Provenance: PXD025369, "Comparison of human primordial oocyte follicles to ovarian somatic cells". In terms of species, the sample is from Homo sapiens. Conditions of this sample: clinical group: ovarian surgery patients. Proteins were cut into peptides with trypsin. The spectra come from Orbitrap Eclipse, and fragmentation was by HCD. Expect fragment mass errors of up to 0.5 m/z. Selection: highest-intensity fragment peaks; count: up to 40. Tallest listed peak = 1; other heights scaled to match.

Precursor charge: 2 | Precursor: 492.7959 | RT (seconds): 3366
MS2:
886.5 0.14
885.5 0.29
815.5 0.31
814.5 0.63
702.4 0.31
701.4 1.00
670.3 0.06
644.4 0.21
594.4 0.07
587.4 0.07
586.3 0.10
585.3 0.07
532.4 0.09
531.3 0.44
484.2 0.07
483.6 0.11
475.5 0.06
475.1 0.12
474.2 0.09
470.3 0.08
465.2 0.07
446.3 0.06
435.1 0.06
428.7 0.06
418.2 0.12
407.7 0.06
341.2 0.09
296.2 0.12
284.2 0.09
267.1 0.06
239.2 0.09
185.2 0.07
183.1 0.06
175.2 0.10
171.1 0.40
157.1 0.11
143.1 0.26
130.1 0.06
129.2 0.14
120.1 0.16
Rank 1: VALGILNER
Assignment confidence: 0.99
Precursor error: +0.9 ppm | Bond coverage: 7 of 8 | Organism: Homo sapiens | Residues whose order the peaks leave open: N7-E8
Interpreted peaks: a2 143.1, y1-H2O 157.1, b2 171.1, y1 175.2, b3 284.2, b4 341.2, y7++ 407.7, y3 418.2, precursor-H2O++ 483.6, y4 531.3, y4 isotope 532.4, y5 644.4, y6 701.4, y6 isotope 702.4, y7 814.5, y7 isotope 815.5, y8 885.5, y8 isotope 886.5